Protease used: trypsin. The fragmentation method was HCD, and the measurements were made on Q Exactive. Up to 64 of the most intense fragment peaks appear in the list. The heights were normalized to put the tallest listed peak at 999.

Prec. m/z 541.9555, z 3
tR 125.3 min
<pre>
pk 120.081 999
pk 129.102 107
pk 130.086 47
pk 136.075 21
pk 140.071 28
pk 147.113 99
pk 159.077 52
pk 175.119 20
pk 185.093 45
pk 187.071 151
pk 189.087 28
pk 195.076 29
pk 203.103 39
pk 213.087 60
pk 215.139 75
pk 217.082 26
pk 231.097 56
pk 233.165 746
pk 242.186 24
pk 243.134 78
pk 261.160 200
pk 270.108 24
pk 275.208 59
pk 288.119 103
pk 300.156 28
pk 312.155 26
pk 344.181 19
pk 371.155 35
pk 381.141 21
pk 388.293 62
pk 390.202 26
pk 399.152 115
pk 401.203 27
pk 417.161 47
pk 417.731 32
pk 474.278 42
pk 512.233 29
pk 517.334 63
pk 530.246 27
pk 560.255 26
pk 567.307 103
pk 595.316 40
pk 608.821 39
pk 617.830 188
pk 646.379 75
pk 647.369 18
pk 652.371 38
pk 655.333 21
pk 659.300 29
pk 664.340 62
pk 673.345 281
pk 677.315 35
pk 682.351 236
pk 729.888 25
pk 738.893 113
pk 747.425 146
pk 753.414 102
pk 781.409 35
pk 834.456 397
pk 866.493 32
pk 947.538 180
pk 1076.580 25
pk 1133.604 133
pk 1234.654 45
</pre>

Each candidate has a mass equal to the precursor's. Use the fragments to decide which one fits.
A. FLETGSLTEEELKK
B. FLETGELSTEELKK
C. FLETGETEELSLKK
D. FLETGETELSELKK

Which one? B, FLETGELSTEELKK. b and y ion matches: 14 for A, 20 for B, 15 for C and 16 for D.

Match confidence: almost certain, 99%
Marked peaks: 147.11 is y1, 275.21 is y2, 388.29 is y3, 517.33 is y4, 646.38 is y5, 747.43 is y6, 834.46 is y7, 417.73 is y7^2, 947.54 is y8, 474.28 is y8^2, 1076.58 is y9, 1133.60 is y10, 567.31 is y10^2, 1234.65 is y11, 617.83 is y11^2, 682.35 is y12^2, 738.89 is y13^2, 261.16 is b2, 390.20 is b3, 677.32 is b6, 129.10 is y1-H2O, 130.09 is y1-NH3, 608.82 is y11-H2O^2, 673.35 is y12-H2O^2, 729.89 is y13-H2O^2, 659.30 is b6-H2O, 233.17 is a2, 159.08 is internal TG, 187.07 is internal GE, 189.09 is internal ST, 203.10 is internal ET-CO, 213.09 is internal ET-H2O, 215.14 is internal LE-CO, 231.10 is internal ET, 242.19 is internal LK, 243.13 is internal LE, 270.11 is internal ETG-H2O, 288.12 is internal ETG, 300.16 is internal GEL, 344.18 is internal LET, 401.20 is internal LETG, 417.16 is internal ETGE, 120.08 is immonium F